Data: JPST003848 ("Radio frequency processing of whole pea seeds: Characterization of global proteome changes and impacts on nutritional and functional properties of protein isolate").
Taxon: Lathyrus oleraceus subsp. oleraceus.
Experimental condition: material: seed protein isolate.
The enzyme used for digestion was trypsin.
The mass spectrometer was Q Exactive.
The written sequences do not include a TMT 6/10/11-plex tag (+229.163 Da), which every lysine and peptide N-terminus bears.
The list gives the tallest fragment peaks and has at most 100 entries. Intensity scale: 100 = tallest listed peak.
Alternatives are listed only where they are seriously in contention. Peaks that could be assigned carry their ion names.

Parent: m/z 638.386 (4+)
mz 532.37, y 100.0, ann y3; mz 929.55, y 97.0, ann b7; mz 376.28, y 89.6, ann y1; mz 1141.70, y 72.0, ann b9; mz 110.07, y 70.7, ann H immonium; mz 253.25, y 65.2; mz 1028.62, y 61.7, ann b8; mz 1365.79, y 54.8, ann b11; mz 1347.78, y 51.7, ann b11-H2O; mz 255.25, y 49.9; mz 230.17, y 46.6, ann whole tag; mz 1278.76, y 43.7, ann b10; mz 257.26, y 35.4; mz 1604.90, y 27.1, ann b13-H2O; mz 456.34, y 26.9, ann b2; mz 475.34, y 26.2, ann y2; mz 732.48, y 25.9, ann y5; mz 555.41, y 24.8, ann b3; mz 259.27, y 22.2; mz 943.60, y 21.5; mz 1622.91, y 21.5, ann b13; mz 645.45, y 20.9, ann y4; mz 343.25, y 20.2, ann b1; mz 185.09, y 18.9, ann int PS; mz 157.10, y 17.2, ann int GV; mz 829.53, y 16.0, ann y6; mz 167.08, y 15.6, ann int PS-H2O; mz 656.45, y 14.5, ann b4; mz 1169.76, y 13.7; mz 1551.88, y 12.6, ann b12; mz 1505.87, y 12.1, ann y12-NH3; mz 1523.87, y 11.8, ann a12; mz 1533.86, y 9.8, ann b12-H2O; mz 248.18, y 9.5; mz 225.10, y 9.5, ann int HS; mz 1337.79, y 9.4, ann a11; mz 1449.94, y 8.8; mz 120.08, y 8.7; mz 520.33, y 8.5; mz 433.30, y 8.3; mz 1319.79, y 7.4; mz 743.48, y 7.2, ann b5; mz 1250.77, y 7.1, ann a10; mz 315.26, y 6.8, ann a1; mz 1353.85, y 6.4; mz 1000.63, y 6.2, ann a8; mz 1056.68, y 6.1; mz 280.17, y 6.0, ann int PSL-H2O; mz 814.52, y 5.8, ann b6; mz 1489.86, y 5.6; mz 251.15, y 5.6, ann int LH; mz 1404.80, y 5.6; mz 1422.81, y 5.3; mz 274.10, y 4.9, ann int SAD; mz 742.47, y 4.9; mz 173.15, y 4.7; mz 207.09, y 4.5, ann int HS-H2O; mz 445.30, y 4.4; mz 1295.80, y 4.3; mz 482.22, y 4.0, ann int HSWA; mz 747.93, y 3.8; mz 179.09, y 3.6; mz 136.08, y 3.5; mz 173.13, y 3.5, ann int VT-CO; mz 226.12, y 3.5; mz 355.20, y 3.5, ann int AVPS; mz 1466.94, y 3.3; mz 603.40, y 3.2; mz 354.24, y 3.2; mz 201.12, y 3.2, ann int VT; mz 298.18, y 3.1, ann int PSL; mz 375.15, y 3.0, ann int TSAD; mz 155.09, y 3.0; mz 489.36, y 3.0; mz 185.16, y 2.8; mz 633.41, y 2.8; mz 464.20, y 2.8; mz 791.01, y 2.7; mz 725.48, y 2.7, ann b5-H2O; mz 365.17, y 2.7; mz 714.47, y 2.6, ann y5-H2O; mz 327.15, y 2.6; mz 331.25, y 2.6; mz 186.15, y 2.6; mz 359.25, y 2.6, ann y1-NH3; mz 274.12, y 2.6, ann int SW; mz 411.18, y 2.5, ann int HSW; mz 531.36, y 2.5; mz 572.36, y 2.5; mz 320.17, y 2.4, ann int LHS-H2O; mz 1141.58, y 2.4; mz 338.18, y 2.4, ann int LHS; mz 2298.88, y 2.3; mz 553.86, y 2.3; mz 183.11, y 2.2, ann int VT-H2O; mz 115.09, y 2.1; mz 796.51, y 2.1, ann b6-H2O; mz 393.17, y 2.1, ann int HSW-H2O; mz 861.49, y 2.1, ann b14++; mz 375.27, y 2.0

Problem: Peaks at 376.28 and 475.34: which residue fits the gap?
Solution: That is a gap of 99.06, so it matches valine (V) (residue mass 99.07).

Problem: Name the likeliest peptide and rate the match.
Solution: IIVTSADVLHSWAVPSLGVK
ID confidence: near certain
Competing matches: -

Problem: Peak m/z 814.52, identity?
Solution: The peak at m/z 814.52 is b6: the first 6 residues (IIVTSA), charge 1+.